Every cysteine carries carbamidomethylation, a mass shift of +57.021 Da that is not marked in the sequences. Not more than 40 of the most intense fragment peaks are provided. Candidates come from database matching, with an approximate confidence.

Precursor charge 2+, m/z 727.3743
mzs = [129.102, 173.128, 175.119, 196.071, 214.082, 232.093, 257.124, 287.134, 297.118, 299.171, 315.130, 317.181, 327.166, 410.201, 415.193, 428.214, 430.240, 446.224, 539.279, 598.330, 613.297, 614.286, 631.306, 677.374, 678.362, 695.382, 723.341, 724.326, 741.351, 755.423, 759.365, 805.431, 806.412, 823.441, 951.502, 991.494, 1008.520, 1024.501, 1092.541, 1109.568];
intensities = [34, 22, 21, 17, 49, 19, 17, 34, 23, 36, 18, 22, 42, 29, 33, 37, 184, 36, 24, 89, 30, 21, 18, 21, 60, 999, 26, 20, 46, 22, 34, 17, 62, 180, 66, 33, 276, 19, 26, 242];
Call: GSSITGQQPPAPASR
Confidence: high, 99%
Formula: C60H100N20O22
Calculated monoisotopic mass: 1452.7321 Da
Precursor mass error: +1.3 ppm
Share of listed intensity explained: 90%
Bonds covered: 9 of 14
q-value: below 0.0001
Protein: Calcium permease (SMACR_04124, A0A8S8ZGD2)
Residues: 903-917
Organism: Sordaria macrospora
Stretches of unproven order: G1-S3, P10-A11, P12-S14
Ions assigned: y(1) at 175.119, b(3)-H2O at 214.082, b(3) at 232.093, int. QQ at 257.124, int. TGQ at 287.134, b(4)-H2O at 327.166, int. TGQQ at 415.193, b(5)-H2O at 428.214, y(4) at 430.240, b(5) at 446.224, y(6) at 598.330, b(7)-H2O at 613.297, b(7) at 631.306, y(7)-H2O at 677.374, y(7)-NH3 at 678.362, y(7) at 695.382, b(8)-H2O at 741.351, b(8) at 759.365, y(8)-H2O at 805.431, y(8)-NH3 at 806.412, y(8) at 823.441, y(9) at 951.502, y(10)-NH3 at 991.494, y(10) at 1008.520, b(11) at 1024.501, y(11)-NH3 at 1092.541, y(11) at 1109.568

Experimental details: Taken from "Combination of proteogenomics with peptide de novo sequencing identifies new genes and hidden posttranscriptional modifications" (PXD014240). Sample: Sordaria macrospora. Recorded for this sample: strain: R19027 (wild type); genotype: wild type; genome: PRJNA391581; material: mycelium; time: 7 days; medium: BMM liquid medium; method: trypsin digestion, pH 8. Enzymatic digestion was performed using trypsin.